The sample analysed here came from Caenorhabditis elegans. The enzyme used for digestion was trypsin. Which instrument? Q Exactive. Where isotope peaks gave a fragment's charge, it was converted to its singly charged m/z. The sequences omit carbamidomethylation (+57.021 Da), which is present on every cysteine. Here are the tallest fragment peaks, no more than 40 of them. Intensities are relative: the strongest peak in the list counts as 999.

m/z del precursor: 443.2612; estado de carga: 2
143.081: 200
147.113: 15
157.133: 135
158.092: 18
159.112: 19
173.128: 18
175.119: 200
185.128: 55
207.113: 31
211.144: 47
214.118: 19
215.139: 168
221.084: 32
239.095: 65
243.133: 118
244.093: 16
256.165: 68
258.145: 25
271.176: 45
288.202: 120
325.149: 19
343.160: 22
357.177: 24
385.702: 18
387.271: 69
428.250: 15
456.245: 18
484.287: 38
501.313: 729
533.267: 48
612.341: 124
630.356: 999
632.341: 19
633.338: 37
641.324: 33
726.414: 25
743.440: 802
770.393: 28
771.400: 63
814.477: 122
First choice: AALENVLR, probability 99%
Modified residues: none
Formula: C38H68N12O12
Intensity explained: 89%
Backbone bonds with an ion: 7 of 7
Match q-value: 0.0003
Taxon: Caenorhabditis elegans
Order not shown by the fragments: none
Fragment ions:
143.08	b(2)
157.13	int. AL-CO
158.09	y(1)-NH3
175.12	y(1)
185.13	int. AL
214.12	int. NV
215.14	int. LE-CO
243.13	int. LE
244.09	int. EN
256.17	b(3)
271.18	y(2)-NH3
288.20	y(2)
325.15	int. ENV-H2O
343.16	int. ENV
357.18	int. LEN
387.27	y(3)
456.25	int. LENV
484.29	y(4)-NH3
501.31	y(4)
612.34	y(5)-H2O
630.36	y(5)
726.41	y(6)-NH3
743.44	y(6)
814.48	y(7)